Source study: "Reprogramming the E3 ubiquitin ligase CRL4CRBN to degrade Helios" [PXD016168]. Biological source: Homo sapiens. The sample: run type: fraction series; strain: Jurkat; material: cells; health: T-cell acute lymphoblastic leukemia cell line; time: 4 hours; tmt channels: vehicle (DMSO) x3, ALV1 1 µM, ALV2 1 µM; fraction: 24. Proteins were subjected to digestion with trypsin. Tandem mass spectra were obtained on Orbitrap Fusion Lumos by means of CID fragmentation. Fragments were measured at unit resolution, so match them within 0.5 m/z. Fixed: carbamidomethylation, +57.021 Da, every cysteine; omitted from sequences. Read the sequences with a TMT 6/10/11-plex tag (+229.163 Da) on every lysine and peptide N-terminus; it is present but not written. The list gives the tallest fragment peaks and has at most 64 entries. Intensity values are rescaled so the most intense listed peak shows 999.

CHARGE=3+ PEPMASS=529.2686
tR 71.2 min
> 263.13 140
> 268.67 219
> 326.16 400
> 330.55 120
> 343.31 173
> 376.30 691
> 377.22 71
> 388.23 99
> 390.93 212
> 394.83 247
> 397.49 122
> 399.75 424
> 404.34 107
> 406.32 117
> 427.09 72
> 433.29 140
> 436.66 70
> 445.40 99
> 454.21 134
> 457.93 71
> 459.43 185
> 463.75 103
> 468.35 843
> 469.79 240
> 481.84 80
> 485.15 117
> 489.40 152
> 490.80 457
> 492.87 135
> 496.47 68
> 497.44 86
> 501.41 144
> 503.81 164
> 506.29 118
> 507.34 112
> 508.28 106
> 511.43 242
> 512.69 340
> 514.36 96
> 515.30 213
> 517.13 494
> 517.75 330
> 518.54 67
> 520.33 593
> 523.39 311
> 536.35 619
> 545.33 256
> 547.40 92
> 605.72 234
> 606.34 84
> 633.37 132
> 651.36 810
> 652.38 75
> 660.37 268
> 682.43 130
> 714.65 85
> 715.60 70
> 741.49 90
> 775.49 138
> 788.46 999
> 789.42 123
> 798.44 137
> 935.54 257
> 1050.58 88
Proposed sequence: DSLDQFDCK [very high, 99%]
Monoisotopic mass: 1584.7860 Da
Error: -1.2 ppm
Species: Homo sapiens
Precursor neutral mass: 1584.784 Da
Stretches of unproven order: D1-L3
Peak identities:
> 263.13 140 = ?
> 268.67 219 = y2 2+
> 326.16 400 = y3 2+
> 330.55 120 = ?
> 343.31 173 = ?
> 376.30 691 = y1
> 377.22 71 = y1 iso1
> 388.23 99 = ?
> 390.93 212 = ?
> 394.83 247 = b5 2+
> 397.49 122 = ?
> 399.75 424 = y4 2+
> 404.34 107 = a2
> 406.32 117 = ?
> 427.09 72 = ?
> 433.29 140 = ?
> 436.66 70 = ?
> 445.40 99 = ?
> 454.21 134 = ?
> 457.93 71 = ?
> 459.43 185 = b6-H2O 2+
> 463.75 103 = y5 2+
> 468.35 843 = b6 2+
> 469.79 240 = ?
> 481.84 80 = ?
> 485.15 117 = ?
> 489.40 152 = ?
> 490.80 457 = ?
> 492.87 135 = ?
> 496.47 68 = ?
> 497.44 86 = ?
> 501.41 144 = ?
> 503.81 164 = ?
> 506.29 118 = ?
> 507.34 112 = ?
> 508.28 106 = ?
> 511.43 242 = ?
> 512.69 340 = ?
> 514.36 96 = ?
> 515.30 213 = ?
> 517.13 494 = ?
> 517.75 330 = ?
> 518.54 67 = ?
> 520.33 593 = ?
> 523.39 311 = parent-H2O 3+
> 536.35 619 = y2
> 545.33 256 = b3
> 547.40 92 = ?
> 605.72 234 = b8 2+
> 606.34 84 = ?
> 633.37 132 = y3-H2O
> 651.36 810 = y3
> 652.38 75 = y3 iso1
> 660.37 268 = b4
> 682.43 130 = ?
> 714.65 85 = ?
> 715.60 70 = ?
> 741.49 90 = ?
> 775.49 138 = ?
> 788.46 999 = b5
> 789.42 123 = b5 iso1
> 798.44 137 = y4
> 935.54 257 = b6
> 1050.58 88 = b7